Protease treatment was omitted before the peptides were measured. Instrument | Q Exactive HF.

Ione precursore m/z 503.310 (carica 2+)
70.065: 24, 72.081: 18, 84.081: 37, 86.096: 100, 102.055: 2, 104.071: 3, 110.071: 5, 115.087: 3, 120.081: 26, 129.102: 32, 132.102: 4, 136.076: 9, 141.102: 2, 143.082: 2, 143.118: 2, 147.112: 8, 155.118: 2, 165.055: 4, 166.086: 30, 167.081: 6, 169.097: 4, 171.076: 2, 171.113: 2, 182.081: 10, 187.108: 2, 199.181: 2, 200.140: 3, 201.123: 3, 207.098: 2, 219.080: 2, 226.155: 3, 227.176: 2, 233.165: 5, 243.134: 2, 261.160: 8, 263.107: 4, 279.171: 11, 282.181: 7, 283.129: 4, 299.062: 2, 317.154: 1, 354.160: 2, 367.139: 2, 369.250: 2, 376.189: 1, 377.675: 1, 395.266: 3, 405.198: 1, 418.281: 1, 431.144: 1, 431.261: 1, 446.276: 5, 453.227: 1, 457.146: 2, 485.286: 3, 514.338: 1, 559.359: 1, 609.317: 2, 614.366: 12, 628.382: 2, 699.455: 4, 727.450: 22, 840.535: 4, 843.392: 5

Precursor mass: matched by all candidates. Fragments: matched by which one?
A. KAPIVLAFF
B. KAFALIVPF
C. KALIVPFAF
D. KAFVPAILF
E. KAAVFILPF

KAFVPAILF, listed as D.

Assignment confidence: secure, 99%
Peak identities: {"166.086": "y1", "279.171": "y2", "200.140": "b2", "446.276": "b4", "614.366": "b6", "727.450": "b7", "840.535": "b8", "261.160": "y2-H2O", "418.281": "a4", "699.455": "a7", "141.102": "int. PA-CO", "169.097": "int. PA", "199.181": "int. IL-CO", "227.176": "int. IL", "282.181": "int. PAI", "395.266": "int. PAIL", "70.065": "P immonium", "72.081": "V immonium", "84.081": "K-NH3 immonium", "86.096": "L/I immonium", "120.081": "F immonium"}